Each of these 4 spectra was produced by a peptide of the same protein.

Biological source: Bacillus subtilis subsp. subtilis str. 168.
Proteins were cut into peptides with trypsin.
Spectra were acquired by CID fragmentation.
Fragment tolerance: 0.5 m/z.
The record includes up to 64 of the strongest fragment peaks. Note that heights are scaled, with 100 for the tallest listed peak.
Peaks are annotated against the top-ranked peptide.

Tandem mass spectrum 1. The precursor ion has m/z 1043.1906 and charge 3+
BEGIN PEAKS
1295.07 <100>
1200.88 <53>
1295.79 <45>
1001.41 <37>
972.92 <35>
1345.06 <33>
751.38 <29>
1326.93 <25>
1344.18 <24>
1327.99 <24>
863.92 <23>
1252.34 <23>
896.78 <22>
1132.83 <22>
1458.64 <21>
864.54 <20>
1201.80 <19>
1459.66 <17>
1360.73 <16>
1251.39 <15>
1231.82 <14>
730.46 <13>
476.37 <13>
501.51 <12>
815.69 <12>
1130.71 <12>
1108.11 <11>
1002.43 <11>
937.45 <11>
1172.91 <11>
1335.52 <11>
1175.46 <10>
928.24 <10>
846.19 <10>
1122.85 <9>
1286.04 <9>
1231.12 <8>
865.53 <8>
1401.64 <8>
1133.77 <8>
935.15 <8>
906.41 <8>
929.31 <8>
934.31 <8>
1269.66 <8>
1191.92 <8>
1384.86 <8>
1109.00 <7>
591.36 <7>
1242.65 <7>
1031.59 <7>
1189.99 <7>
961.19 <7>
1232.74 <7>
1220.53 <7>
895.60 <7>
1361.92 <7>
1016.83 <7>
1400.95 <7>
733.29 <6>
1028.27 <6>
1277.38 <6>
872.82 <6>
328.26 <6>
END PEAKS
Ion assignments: 476.37 is y4, 591.36 is y5 +D, 751.38 is y6 +C[Carbamidomethyl], 864.54 is y7 +I, 501.51 is y8^2+ +H, 1130.71 is y9 +E, 1360.73 is y11 +ET, 730.46 is y12^2+ +V, 815.69 is y14^2+ +GL, 1108.11 is y19^2+, 1200.88 is y21^2+ +GQ, 1251.39 is y22^2+ +T, 1295.07 is y23^2+ +S, 1344.18 is y24^2+ +V, 896.78 is y24^3+, 1400.95 is y25^2+ +I, 934.31 is y25^3+, 1458.64 is y26^2+ +D, 972.92 is y26^3+, 328.26 is b3 +IVD, 1384.86 is b13, 1132.83 is b21^2+, 1326.93 is b24^2+ +IC[Carbamidomethyl]D, 895.60 is b9-18, 928.24 is y16-18^2+ or y25-18^3+, 1001.41 is y8 or y17^2+, 865.53 is y7 isotope, 1361.92 is y11 isotope
First choice: IVDIVSTGQTLKENGLVETEHIC[Carbamidomethyl]DITSR (99%)

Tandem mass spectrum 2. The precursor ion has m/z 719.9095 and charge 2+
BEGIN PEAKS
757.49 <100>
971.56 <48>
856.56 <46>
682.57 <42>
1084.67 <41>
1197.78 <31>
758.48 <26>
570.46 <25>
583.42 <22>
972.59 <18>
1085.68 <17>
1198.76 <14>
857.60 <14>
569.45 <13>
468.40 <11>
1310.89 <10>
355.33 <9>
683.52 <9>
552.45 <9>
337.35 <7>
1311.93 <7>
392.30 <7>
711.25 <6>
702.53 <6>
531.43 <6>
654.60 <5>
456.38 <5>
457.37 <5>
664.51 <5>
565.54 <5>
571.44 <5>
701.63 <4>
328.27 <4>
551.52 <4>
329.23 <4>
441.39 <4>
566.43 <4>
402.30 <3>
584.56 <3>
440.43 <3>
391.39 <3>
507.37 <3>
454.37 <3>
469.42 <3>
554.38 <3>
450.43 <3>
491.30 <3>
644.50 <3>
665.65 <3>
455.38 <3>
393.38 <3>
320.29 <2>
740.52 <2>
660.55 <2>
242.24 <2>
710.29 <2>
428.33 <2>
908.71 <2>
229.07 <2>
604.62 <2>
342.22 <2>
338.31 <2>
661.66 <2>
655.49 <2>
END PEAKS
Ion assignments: 402.30 is y3 +NLR, 531.43 is y4 +E, 660.55 is y5 +E, 757.49 is y6 +P, 856.56 is y7 +V, 971.56 is y8 +D, 1084.67 is y9 +I, 1197.78 is y10 +I, 1310.89 is y11 +L, 242.24 is b2 +KL, 355.33 is b3 +I, 468.40 is b4 +I, 583.42 is b5 +D, 682.57 is b6 +V, 908.71 is b8 +PE, 740.52 is y6-17, 337.35 is b3-18, 450.43 is b4-18, 565.54 is b5-18, 664.51 is b6-18, 440.43 is a4, 654.60 is a6, 469.42 is b4 isotope, 584.56 is b5 isotope, 683.52 is b6 isotope, 758.48 is y6 isotope, 857.60 is y7 isotope, 972.59 is y8 isotope, 1085.68 is y9 isotope, 1198.76 is y10 isotope, 1311.93 is y11 isotope
First choice: KLIIDVPEENLR (99%)

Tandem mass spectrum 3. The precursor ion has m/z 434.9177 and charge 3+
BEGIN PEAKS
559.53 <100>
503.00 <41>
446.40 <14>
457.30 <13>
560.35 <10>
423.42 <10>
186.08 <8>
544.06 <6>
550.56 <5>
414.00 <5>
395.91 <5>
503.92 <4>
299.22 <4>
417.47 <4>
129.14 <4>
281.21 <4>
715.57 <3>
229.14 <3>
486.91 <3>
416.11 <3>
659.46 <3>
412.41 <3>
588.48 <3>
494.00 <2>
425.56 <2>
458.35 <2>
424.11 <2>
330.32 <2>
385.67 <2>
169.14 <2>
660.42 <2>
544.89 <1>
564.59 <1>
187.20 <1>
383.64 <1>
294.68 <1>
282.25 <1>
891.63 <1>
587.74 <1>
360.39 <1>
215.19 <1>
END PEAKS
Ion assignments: 457.30 is y4, 229.14 is y4^2+, 588.48 is y5 +M, 659.46 is y6 +A, 395.91 is y7^2+ +M, 446.40 is y8^2+ +T, 503.00 is y9^2+ +L, 559.53 is y10^2+ +L, 416.11 is y11^3+ +K, 186.08 is b2 +GK, 299.22 is b3 +L, 412.41 is b4 +L, 715.57 is b7 +TMA, 423.42 is b8^2+ +M, 494.00 is y9-18^2+, 550.56 is y10-18^2+, 281.21 is b3-18, 458.35 is y4 isotope, 660.42 is y6 isotope
First choice: GKLLTMAMPKGR (99%)

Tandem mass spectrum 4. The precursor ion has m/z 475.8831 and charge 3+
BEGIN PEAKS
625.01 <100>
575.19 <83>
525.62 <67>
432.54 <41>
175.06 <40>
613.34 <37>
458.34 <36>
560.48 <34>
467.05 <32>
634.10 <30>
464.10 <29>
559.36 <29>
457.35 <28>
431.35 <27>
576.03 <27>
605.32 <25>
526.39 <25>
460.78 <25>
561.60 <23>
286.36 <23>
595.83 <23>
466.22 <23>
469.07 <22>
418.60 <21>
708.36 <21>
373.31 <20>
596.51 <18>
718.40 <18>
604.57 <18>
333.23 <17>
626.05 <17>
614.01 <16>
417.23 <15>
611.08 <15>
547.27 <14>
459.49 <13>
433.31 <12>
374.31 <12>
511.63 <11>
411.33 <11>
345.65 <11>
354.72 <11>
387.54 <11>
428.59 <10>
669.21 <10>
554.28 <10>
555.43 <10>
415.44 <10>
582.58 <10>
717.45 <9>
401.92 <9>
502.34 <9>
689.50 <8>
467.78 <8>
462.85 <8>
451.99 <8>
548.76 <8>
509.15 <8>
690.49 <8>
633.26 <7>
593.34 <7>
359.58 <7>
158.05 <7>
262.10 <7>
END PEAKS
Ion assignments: 175.06 is y1 +R, 262.10 is y2 +S, 333.23 is y3 +A, 464.10 is y4 +M, 593.34 is y5 +E, 708.36 is y6 +D, 354.72 is y6^2+, 411.33 is y7^2+ +I, 460.78 is y8^2+ +V, 605.32 is b5, 718.40 is b6 +I, 359.58 is b6^2+, 417.23 is b7^2+ +D, 547.27 is b9^2+ +EM, 158.05 is y1-17, 509.15 is y9-18^2+
First choice: M[Oxidation]KDDVIDEMASR (99%)

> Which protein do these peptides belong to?
ATP phosphoribosyltransferase (hisG, O34520).

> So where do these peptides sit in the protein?
GKLLTMAMPKGR (2-13), KLIIDVPEENLR (38-49), IVDIVSTGQTLKENGLVETEHICDITSR (154-181), MKDDVIDEMASR (191-202).

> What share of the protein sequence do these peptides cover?
The coverage comes to 64 of 213 residues, or 30%.